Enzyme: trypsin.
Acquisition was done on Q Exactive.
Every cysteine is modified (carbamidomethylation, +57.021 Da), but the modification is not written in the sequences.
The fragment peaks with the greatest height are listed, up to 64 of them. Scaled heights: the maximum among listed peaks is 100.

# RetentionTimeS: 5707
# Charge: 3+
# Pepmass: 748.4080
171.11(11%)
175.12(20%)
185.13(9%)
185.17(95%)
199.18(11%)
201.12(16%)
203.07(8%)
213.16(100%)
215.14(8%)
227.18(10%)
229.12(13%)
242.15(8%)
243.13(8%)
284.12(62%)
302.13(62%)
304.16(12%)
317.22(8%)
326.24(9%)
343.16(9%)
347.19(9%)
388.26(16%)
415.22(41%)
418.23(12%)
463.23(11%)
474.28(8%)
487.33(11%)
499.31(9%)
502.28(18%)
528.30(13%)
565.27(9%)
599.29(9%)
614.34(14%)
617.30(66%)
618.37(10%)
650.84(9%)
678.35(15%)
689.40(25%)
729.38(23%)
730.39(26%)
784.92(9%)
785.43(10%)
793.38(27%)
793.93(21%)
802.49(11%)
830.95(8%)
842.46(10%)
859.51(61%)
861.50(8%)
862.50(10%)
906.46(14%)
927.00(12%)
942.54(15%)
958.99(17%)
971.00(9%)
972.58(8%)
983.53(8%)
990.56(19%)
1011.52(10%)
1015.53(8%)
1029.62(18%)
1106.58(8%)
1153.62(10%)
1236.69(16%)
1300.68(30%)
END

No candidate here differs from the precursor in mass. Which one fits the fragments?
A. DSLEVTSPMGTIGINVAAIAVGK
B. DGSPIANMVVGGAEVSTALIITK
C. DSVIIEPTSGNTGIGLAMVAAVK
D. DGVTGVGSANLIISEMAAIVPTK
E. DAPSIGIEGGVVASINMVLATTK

Selected: C, DSVIIEPTSGNTGIGLAMVAAVK. The b and y ions that match come to 2 for A, 0 for B, 14 for C, 0 for D and 2 for E.

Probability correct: 0.90
Interpreted peaks:
203.07 → b2
242.15 → int GLA
284.12 → b3-H2O
302.13 → b3
317.22 → y3
326.24 → int VII
343.16 → int PTSG
388.26 → y4
415.22 → b4
487.33 → y5
528.30 → b5
614.34 → y13-NH3(2+)
618.37 → y6
689.40 → y7
784.92 → y17-H2O(2+)
785.43 → y17-NH3(2+)
793.93 → y17(2+)
802.49 → y8
859.51 → y9
972.58 → y10
1029.62 → y11